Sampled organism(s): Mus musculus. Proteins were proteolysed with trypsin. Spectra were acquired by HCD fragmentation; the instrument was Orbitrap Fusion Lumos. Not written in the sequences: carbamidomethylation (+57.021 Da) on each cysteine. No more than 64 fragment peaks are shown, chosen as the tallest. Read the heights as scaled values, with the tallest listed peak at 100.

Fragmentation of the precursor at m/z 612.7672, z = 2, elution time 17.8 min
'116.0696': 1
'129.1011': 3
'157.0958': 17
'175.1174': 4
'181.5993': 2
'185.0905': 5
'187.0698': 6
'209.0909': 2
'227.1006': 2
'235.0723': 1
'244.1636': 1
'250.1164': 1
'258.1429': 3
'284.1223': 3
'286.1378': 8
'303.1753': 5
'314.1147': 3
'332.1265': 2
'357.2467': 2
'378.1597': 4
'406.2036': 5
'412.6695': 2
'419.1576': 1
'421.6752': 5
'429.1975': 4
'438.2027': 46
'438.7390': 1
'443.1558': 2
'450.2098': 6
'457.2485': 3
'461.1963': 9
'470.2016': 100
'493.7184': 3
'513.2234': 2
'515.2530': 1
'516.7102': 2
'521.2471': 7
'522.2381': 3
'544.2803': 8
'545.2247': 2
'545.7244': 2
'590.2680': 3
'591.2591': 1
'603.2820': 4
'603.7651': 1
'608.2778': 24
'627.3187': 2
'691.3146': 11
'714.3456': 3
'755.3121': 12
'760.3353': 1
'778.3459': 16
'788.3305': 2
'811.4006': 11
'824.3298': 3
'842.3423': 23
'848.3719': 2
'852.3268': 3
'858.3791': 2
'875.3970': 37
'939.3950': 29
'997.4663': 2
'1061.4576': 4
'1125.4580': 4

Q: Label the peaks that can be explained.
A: [(175.1174, "y_1"), (303.1753, "y_2"), (450.2098, "y_3"), (521.2471, "y_4"), (608.2778, "y_5"), (755.3121, "y_6"), (378.1597, "y_6++"), (842.3423, "y_7"), (421.6752, "y_7++"), (939.3950, "y_8"), (470.2016, "y_8++"), (1125.4580, "y_10"), (157.0958, "b_2"), (286.1378, "b_3"), (457.2485, "y_4-CH4SO"), (544.2803, "y_5-CH4SO"), (590.2680, "y_5-H2O"), (691.3146, "y_6-CH4SO"), (778.3459, "y_7-CH4SO"), (824.3298, "y_7-H2O"), (412.6695, "y_7-H2O++"), (875.3970, "y_8-CH4SO"), (438.2027, "y_8-CH4SO++"), (461.1963, "y_8-H2O++"), (1061.4576, "y_10-CH4SO"), (129.1011, "a_2"), (258.1429, "a_3"), (603.7651, "precursor-H2O++"), (185.0905, "internal-PS"), (187.0698, "internal-GE"), (209.0909, "internal-EP-H2O"), (227.1006, "internal-EP"), (235.0723, "internal-SM[Oxidation]"), (284.1223, "internal-GEP"), (314.1147, "internal-PSM[Oxidation]-H2O"), (332.1265, "internal-PSM[Oxidation]"), (419.1576, "internal-PSM[Oxidation]S")]

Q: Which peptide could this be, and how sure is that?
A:
1. VGEPSM[Oxidation]SAM[Oxidation]QR	firm

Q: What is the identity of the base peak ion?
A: m/z 470.2016 is labelled y_8++, which refers to the last 8 residues (PSMSAMQR), charge 2+.

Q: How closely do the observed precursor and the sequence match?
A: The theoretical m/z is 612.7710, which gives an error of -6.2 ppm.